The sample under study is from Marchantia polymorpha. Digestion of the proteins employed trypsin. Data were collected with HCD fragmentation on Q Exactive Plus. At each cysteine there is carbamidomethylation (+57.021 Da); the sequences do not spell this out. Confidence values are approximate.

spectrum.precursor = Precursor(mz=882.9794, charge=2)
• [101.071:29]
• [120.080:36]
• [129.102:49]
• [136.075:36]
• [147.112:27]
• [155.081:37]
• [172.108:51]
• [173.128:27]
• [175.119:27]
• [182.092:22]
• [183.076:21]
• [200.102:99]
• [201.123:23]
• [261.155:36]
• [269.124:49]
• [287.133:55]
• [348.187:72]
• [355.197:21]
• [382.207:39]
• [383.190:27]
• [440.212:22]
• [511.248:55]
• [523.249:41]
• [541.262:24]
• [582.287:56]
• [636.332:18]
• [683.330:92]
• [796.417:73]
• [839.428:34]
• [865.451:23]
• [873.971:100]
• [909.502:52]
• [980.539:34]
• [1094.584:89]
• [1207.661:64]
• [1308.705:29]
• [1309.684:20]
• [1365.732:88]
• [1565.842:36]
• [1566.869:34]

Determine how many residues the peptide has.
Length: 17 residues.

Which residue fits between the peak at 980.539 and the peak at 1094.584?
Spacing 114.045 -> asparagine (N), residue mass 114.043.

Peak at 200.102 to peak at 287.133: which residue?
Here the gap is 87.031, a match for serine (S) with its residue mass of 87.032.

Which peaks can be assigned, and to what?
y1 +K at 147.11; y2 +N at 261.16; y3 +S at 348.19; y4 +Y at 511.25; y5 +A at 582.29; y6 +T at 683.33; y7 +L at 796.42; y8 +L at 909.50; y9 +A at 980.54; y10 +N at 1094.58; y11 +L at 1207.66; y12 +T at 1308.71; y13 +G at 1365.73; y15 +SL at 1565.84; b2 +QA at 200.10; b3 +S at 287.13; y1-H2O at 129.10; b2-H2O at 182.09; b2-NH3 at 183.08; b3-H2O at 269.12; b4-H2O at 382.21; b4-NH3 at 383.19; b5-NH3 at 440.21; b6-NH3 at 541.26; b9-NH3 at 839.43; a1 at 101.07; a2 at 172.11; parent-H2O^2 at 873.97; internal SL-CO at 173.13; internal SL at 201.12; imm(Y) at 136.08

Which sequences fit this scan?
1) QASLGTLNALLTAYSNK | 99%

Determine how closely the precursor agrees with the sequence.
Theory gives m/z 882.9782; the error is then +1.4 ppm.